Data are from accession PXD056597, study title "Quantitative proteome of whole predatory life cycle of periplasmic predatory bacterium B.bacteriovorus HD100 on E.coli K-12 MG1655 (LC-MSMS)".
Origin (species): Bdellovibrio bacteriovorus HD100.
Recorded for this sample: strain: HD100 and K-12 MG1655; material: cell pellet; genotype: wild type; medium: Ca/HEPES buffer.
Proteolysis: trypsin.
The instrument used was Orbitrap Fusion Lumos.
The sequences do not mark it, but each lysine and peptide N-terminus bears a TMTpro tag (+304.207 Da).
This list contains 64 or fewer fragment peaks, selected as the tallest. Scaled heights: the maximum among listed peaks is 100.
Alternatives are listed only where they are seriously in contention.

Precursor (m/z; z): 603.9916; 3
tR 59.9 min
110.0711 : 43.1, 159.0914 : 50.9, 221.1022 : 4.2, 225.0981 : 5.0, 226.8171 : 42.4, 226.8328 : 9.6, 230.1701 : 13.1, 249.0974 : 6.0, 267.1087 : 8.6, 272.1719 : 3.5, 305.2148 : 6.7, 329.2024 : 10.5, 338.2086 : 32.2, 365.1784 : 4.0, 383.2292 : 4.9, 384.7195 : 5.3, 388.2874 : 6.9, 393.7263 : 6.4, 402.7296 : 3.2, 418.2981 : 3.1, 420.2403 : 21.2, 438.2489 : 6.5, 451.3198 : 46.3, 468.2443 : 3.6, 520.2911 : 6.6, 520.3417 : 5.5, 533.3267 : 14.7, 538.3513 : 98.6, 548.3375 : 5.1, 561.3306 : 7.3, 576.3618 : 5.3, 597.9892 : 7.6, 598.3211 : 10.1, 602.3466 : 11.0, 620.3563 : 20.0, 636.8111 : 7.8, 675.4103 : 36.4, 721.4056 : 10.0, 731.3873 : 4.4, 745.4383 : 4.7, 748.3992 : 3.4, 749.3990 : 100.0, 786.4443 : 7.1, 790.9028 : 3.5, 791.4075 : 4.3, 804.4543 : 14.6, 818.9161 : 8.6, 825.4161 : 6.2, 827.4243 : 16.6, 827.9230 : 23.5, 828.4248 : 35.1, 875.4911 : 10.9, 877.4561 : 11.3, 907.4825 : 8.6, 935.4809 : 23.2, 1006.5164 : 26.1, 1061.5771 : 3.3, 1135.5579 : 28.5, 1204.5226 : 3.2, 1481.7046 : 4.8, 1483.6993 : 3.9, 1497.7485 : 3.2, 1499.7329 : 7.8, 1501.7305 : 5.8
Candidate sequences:
#1 DLSEWAEHSK, probability 0.99
Molecular formula: C68[13C]14H126N16[15N]4O25 | Calculated monoisotopic mass: 1808.9554 Da | Intensity explained: 72% | Bond coverage: 9 of 9 | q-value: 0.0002 | Species: Bdellovibrio bacteriovorus | Observed mass: 1808.953 Da | Order not fixed by the main ion series: none
Interpreted peaks: 110.0711 [imm(H)]; 159.0914 [imm(W)]; 225.0981 [int HS]; 249.0974 [int EH-H2O]; 267.1087 [int EH]; 305.2148 [tag ion]; 329.2024 [y3-H2O++]; 338.2086 [y3++]; 393.7263 [y4-H2O++]; 402.7296 [y4++]; 420.2403 [b1]; 438.2489 [y5++]; 451.3198 [y1]; 520.3417 [y2-H2O]; 533.3267 [b2]; 538.3513 [y2]; 597.9892 [parent-H2O+++]; 598.3211 [parent-NH3+++]; 602.3466 [b3-H2O]; 620.3563 [b3]; 636.8111 [b8++]; 675.4103 [y3]; 721.4056 [a4]; 731.3873 [b4-H2O]; 749.3990 [b4]; 786.4443 [y4-H2O]; 804.4543 [y4]; 875.4911 [y5]; 907.4825 [a5]; 935.4809 [b5]; 1006.5164 [b6]; 1061.5771 [y6]; 1135.5579 [b7]